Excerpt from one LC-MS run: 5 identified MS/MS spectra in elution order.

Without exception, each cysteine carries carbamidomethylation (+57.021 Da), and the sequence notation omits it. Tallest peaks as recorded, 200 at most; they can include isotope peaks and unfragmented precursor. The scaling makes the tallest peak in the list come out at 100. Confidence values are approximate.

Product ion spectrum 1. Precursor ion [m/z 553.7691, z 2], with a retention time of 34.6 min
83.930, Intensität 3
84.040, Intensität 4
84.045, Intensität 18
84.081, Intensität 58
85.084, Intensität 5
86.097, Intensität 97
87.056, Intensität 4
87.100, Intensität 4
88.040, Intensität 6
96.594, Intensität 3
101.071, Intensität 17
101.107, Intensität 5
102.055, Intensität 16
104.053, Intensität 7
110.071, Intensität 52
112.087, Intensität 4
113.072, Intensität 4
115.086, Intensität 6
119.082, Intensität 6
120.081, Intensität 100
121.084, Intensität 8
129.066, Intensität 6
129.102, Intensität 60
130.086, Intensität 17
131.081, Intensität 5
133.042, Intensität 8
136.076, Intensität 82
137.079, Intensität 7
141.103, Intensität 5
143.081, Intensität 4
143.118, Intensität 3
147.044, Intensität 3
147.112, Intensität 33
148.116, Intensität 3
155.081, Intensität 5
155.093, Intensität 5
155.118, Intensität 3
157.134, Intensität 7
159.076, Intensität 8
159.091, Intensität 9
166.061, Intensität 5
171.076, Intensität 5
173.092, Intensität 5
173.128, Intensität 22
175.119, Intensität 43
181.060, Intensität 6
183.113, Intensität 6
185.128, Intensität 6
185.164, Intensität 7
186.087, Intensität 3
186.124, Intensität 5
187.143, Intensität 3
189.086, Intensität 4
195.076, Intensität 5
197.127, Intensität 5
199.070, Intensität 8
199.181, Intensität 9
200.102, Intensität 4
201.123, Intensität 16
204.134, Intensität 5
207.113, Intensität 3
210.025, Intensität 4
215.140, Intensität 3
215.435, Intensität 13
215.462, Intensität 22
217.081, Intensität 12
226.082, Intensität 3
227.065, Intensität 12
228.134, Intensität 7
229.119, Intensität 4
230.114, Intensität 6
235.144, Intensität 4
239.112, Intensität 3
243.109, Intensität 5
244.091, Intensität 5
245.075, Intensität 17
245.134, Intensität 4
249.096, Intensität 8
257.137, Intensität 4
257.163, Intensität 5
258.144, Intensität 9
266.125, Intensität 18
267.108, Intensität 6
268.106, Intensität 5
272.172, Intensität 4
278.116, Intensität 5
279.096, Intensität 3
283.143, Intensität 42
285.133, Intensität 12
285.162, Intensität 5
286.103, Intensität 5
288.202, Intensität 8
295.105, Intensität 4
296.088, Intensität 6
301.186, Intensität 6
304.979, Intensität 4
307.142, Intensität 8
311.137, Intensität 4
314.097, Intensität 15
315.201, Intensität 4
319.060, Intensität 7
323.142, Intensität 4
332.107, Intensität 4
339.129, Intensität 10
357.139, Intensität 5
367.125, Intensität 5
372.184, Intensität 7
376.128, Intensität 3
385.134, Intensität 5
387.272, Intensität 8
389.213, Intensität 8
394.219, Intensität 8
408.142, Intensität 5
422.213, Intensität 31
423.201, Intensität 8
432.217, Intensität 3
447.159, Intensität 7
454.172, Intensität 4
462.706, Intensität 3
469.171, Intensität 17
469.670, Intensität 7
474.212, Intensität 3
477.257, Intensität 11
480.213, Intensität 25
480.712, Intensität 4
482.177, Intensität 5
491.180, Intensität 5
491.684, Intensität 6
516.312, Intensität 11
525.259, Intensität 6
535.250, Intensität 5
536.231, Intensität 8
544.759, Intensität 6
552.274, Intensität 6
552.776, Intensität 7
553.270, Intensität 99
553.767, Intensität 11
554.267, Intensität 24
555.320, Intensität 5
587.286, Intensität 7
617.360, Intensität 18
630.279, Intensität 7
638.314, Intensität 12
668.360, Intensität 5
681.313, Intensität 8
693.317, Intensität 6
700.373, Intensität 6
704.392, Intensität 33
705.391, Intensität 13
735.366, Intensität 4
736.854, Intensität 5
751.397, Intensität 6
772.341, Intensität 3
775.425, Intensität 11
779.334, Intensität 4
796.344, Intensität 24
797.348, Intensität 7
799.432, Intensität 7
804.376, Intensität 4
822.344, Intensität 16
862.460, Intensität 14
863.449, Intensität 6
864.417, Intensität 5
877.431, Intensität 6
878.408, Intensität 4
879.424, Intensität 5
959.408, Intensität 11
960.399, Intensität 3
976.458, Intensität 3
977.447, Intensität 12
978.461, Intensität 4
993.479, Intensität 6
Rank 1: EDSASTEVLR (prob. 99%)
Chemical formula: C44H75N13O20
Precursor mass error: -1.3 ppm
Observed mass: 1105.524 Da
Order taken from the database: E1-D2
Labelled peaks: imm(L/I) 86.097; y1 175.119; y6 704.392; y5 617.360; imm(E-H2O) 84.045; b2 245.075; a1 102.055; b3-H2O 314.097; y8 862.460; y6 13C 705.391; b2-H2O 227.065; a2 217.081; y7 775.425; y4 516.312; prec++ 553.767; y2 288.202; y3 387.272; imm(D) 88.040; prec-H2O++ 544.759; b4-H2O 385.134; imm(R-NH3) 112.087; b3 332.107; imm(L/I) 13C 87.100

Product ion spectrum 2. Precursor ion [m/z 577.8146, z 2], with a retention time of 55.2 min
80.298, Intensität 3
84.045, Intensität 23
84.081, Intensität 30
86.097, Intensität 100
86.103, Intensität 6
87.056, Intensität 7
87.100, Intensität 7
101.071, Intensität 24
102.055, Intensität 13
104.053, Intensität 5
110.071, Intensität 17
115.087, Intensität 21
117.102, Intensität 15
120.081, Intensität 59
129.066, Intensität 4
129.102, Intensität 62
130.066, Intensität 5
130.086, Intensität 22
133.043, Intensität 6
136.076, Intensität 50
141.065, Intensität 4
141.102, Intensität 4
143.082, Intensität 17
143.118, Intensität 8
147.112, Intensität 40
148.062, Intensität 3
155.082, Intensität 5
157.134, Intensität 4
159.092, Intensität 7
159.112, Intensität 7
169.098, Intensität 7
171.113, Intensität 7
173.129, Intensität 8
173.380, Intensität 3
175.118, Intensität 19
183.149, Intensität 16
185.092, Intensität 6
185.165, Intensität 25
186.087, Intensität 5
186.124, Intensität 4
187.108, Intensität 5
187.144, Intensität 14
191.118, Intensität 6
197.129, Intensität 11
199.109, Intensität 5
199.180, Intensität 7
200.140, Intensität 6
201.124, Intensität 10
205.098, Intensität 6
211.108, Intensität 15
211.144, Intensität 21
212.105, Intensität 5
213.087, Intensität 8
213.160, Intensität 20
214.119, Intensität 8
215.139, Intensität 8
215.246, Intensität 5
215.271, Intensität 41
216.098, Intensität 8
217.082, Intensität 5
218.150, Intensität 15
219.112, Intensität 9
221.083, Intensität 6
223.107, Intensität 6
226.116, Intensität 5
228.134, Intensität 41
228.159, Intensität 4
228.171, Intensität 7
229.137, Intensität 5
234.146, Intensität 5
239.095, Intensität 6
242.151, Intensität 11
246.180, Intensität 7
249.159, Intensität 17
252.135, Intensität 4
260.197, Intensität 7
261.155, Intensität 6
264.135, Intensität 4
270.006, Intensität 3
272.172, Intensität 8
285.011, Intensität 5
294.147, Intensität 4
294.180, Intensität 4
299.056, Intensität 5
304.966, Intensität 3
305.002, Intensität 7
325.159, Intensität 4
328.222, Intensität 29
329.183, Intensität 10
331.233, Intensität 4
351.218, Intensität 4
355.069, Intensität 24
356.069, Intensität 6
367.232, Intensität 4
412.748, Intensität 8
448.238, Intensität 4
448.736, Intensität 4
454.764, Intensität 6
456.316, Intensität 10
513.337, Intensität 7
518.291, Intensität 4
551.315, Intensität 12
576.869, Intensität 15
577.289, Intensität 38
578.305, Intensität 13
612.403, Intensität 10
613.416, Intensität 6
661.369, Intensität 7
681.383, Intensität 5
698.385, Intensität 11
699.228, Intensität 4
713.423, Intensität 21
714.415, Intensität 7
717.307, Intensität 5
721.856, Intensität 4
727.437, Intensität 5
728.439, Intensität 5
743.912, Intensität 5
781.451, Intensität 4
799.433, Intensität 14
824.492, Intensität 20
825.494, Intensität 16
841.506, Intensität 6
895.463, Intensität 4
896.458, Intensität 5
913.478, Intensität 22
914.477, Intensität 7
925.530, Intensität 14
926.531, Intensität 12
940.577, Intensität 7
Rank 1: AAVNTFGYIAK (prob. 99%)
Chemical formula: C54H83N13O15
Precursor mass error: +1.3 ppm
Observed mass: 1153.615 Da
Order taken from the database: G7-Y8
Labelled peaks: imm(L/I) 86.097; y1-H2O 129.102; imm(F) 120.081; imm(Y) 136.076; y1 147.112; imm(K-NH3) 84.081; y1-NH3 130.086; y8 913.478; a2 115.087; b2 143.082; y2 218.150; y7 799.433; y5 551.315; y6 698.385; b3 242.151; y2-NH3 201.124; imm(N) 87.056; y8 13C 914.477; imm(L/I) 13C 87.100; y2-H2O 200.140; y8-NH3 896.458; y8-H2O++ 448.238; y8-H2O 895.463; y3 331.233; y8-H2O++ 13C 448.736

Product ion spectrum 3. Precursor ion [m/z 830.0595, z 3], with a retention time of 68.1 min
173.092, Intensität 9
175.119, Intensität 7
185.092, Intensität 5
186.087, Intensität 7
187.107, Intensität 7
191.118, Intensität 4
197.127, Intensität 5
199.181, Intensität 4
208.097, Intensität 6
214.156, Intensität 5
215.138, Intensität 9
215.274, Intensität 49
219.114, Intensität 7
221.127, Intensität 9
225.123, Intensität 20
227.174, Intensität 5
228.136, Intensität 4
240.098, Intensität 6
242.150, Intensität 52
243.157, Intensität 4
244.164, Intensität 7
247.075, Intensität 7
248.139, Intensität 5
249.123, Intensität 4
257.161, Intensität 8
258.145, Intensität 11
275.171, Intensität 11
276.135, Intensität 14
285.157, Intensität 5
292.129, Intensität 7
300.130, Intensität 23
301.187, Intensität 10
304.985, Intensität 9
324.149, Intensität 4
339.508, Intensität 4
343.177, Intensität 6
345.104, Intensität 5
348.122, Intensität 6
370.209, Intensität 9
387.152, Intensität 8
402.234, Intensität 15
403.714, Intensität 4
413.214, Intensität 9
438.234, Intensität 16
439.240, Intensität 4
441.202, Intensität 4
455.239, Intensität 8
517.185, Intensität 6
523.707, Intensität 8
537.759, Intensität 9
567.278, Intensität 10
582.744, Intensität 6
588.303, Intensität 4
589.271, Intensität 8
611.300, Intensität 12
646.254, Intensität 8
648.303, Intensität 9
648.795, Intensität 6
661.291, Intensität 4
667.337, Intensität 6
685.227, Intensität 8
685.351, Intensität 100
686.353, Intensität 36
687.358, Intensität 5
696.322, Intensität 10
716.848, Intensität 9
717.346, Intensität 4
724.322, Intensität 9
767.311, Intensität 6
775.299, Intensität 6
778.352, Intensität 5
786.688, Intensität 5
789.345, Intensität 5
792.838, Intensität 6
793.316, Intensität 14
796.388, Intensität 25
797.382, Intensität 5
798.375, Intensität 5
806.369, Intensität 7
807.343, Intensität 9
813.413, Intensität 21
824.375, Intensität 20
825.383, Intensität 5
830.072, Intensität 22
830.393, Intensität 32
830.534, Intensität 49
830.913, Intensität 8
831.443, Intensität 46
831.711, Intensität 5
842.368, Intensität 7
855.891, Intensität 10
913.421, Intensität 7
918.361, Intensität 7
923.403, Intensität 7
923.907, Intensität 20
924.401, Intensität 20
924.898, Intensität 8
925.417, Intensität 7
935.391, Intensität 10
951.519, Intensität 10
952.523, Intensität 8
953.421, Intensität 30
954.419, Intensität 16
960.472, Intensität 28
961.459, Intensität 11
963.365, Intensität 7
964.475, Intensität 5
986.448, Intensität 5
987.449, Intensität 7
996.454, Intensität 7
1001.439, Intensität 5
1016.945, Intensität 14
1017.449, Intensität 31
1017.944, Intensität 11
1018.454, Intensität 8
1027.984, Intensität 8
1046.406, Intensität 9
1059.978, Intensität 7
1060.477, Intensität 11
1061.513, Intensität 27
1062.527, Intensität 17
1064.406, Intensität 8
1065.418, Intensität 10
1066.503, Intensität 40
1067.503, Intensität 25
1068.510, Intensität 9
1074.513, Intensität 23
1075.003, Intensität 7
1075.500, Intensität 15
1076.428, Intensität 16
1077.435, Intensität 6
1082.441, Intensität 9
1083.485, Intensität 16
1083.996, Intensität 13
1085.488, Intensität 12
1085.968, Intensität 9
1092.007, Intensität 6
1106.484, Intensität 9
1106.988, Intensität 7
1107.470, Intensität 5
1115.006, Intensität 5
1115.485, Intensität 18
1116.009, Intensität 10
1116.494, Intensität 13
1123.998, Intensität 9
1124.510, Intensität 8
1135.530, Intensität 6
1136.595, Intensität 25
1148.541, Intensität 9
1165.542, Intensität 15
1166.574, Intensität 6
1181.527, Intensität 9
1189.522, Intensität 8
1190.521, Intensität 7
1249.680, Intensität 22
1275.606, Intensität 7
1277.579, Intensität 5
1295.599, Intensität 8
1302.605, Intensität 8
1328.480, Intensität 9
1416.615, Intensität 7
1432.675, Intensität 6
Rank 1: LQQFFNHNM(+15.99)FVLEQEEYQK (prob. 99%)
Chemical formula: C113H162N28O34S
Precursor mass error: +1.5 ppm
Observed mass: 2487.157 Da
Order taken from the database: L1-Q2, F5-N6, H7-V11, Q18-K19
Labelled peaks: b2 242.150; y8 1066.503; b16-NH3++ 1017.449; y7 953.421; y8 13C 1067.503; y6 824.375; b2-NH3 225.123; y17-NH3++ 1115.485; y3 438.234; y7 13C 954.419; y2-NH3 258.145; b15++ 961.459; y16++ 13C 1060.477; b16-NH3++ 13C 1017.944; y2 275.171; y4 567.278; y5 696.322; y13++ 855.891; y17++ 1123.998; y9-NH3 1148.541; y6-NH3 807.343; b3 370.209; y10-NH3++ 648.303; y8 13C2 1068.510; y16-CH4SO++ 1027.984; b16-NH3++ 13C2 1018.454; int EQE 387.152; y10-NH3 1295.599; y2-H2O 257.161; y16++ 1059.978; y6-H2O 806.369; y17-CH4SO++ 1092.007; y17-H2O++ 1115.006; y15++ 986.448; a2 214.156; y12-H2O++ 778.352; y6 13C 825.383; y3 13C 439.240

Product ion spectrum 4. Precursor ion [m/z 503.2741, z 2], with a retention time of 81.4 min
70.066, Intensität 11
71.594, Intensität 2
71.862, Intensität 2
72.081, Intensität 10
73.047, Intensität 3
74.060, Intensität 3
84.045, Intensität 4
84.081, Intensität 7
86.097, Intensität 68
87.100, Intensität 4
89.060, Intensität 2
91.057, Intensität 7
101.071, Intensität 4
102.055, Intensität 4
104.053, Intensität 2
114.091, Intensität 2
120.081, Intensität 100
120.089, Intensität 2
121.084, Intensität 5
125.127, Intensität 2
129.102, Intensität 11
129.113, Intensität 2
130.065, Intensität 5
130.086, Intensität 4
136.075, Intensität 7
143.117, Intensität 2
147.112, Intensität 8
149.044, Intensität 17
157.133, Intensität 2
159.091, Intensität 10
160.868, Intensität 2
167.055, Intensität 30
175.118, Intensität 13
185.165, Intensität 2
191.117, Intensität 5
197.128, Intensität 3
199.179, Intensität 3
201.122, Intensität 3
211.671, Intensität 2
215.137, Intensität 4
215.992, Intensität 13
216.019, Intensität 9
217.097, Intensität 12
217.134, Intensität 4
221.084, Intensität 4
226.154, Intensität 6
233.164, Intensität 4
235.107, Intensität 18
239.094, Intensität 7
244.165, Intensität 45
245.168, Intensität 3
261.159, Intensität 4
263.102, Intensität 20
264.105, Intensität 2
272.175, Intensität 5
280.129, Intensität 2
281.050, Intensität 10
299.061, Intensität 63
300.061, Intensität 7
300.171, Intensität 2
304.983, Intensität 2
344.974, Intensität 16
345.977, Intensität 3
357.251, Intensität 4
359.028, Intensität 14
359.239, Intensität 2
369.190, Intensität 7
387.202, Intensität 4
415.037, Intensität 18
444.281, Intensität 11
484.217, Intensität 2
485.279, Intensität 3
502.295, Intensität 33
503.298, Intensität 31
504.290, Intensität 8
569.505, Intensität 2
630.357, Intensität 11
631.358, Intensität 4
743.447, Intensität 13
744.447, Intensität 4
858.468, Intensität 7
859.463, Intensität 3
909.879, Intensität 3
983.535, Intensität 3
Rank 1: FDLWSLPK (prob. 99%)
Chemical formula: C50H72N10O12
Precursor mass error: +0.5 ppm
Observed mass: 1004.534 Da
Order taken from the database: none
Labelled peaks: imm(F) 120.081; imm(L/I) 86.097; y2 244.165; b2 263.102; a2 235.107; y6 743.447; imm(P) 70.066; y1-H2O 129.102; y5 630.357; y4 444.281; imm(W) 159.091; y1 147.112; int LWS-H2O 369.190; y7 858.468; imm(K-NH3) 84.081; y2-H2O 226.154; imm(F) 13C 121.084; int LW-CO 272.175; y5 13C 631.358; imm(L/I) 13C 87.100; int LWS 387.202; y6 13C 744.447; y3 357.251; y1-NH3 130.086; y2 13C 245.168; int SL 201.122; b2 13C 264.105; int LW 300.171

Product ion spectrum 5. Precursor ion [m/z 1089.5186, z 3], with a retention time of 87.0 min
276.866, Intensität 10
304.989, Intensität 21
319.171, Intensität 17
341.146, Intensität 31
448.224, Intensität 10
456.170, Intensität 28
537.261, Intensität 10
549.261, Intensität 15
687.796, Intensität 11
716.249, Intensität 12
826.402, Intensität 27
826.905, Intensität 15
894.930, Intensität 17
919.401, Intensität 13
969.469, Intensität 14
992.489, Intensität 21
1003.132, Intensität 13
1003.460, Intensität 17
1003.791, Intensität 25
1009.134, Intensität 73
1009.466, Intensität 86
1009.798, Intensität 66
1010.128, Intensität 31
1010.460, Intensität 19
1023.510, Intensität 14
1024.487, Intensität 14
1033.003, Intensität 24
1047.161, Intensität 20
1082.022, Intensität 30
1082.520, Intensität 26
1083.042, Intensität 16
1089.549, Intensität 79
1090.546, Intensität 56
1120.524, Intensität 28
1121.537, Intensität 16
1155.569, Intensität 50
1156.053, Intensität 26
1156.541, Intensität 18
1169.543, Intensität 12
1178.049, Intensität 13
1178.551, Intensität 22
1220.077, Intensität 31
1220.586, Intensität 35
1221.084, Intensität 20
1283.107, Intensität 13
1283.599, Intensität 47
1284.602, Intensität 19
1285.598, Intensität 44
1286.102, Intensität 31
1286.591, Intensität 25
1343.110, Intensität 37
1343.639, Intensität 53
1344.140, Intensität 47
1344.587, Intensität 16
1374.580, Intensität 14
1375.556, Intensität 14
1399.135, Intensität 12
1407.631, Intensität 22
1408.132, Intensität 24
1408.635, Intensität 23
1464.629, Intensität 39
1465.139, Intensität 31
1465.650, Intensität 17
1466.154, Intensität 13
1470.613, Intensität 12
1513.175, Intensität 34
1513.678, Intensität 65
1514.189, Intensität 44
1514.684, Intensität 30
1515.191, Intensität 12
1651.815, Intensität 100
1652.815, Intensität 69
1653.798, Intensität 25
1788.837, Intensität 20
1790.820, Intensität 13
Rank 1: AGLPNEDMEFVQFHPTGIYGAGCLITEGSR (prob. 99%)
Chemical formula: C143H216N38O46S2
Precursor mass error: +5.1 ppm
Observed mass: 3265.534 Da
Order taken from the database: A1-L3, V11-F13, P15-I18, G20-A21, G22-I25, G28-R30
Labelled peaks: y16 1651.815; y16 13C 1652.815; y27++ 13C 1513.678; y21++ 1155.569; y12 1283.599; y27++ 13C2 1514.189; y23++ 1285.598; y26++ 1464.629; y24++ 1343.110; y22++ 13C 1220.586; y27++ 1513.175; y26++ 13C 1465.139; y23++ 13C 1286.102; y22++ 1220.077; y20++ 1082.022; y27++ 13C3 1514.684; int PNED 456.170; y11 1120.524; y16++ 826.402; y20++ 13C 1082.520; y25++ 13C 1408.132; y25++ 13C2 1408.635; y25++ 1407.631; y9 992.489; y17 1788.837; y22++ 13C2 1221.084; y12 13C 1284.602; y17++ 894.930; y26++ 13C2 1465.650; y3 319.171; y11 13C 1121.537; y16++ 13C 826.905; y5 549.261; y19-H2O++ 1023.510; y26++ 13C3 1466.154; y25-NH3++ 1399.135; int PNEDME 716.249; y4 448.224

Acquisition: Digestion: trypsin. Spectra were recorded on Q Exactive HF-X using HCD fragmentation.